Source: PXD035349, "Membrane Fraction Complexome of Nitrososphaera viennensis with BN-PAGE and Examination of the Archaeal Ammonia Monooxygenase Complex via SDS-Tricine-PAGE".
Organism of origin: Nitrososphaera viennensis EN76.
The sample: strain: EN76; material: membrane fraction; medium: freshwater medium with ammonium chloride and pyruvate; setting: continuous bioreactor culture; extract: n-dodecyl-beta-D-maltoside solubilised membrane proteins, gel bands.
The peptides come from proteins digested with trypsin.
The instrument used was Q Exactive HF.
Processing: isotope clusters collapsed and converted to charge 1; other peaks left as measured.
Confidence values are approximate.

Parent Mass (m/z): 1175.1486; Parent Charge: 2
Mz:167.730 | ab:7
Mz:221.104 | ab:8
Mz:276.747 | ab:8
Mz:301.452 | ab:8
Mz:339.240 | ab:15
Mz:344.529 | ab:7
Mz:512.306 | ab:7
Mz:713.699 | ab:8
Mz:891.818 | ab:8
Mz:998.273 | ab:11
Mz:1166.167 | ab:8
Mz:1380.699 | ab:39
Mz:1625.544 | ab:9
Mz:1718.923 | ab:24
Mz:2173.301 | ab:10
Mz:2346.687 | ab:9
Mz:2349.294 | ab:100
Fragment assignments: 339.240: internal PLK, 512.306: b5-H2O, 1166.167: precursor-H2O^2, 1380.699: y14, 1718.923: y17, 2349.294: precursor
Peptide: TTLTLTPLKPTDVLSSAFGGTTK (0.60)